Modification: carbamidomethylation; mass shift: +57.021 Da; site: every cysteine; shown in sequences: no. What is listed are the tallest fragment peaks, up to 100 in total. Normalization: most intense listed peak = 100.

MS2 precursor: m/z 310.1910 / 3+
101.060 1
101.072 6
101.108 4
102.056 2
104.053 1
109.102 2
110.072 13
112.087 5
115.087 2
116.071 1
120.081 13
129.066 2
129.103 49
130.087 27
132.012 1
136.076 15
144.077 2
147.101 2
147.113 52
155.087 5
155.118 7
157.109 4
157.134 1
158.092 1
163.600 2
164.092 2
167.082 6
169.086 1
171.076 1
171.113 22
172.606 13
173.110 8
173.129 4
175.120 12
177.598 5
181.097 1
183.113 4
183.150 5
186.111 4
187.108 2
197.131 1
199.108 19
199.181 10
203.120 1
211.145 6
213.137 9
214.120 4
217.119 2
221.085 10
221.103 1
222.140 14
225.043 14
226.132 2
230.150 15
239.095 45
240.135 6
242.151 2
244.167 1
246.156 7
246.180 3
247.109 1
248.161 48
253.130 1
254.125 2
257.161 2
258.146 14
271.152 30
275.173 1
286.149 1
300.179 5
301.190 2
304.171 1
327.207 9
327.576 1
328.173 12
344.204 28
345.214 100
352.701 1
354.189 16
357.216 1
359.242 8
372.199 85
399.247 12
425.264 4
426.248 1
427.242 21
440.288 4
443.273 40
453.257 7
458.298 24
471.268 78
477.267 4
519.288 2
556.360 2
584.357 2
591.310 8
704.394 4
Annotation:
- y1, 147.113
- y2, 248.161
- y3, 345.214
- y3++, 173.110
- y4, 458.298
- b2, 271.152
- b3, 372.199
- b4, 471.268
- b5, 584.357
- y1-H2O, 129.103
- y1-NH3, 130.087
- y2-H2O, 230.150
- y2-NH3++, 116.071
- y3-H2O, 327.207
- y4-H2O, 440.288
- b2-NH3, 254.125
- b3-H2O, 354.189
- b3-H2O++, 177.598
- b4-H2O, 453.257
- a3, 344.204
- a4, 443.273
- a5, 556.360
- PT-CO internal, 171.113
- PT-H2O internal, 181.097
- IP-CO internal, 183.150
- PT internal, 199.108
- IP internal, 211.145
- immonium K, 101.108
- immonium R-NH3, 112.087
Rank 1: RNTVIPTK
How sure: confident, 99%
Not ruled out: n/a
Mods: none | Monoisotopic mass: 927.5502 Da | Error: +1.1 ppm | Share of listed intensity explained: 65% | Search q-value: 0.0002 | Residues whose order the peaks leave open: R1-N2

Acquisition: The origin of the sample is Plasmodium falciparum 3D7. Enzyme used for proteolysis: trypsin. Data were collected on Q Exactive Plus.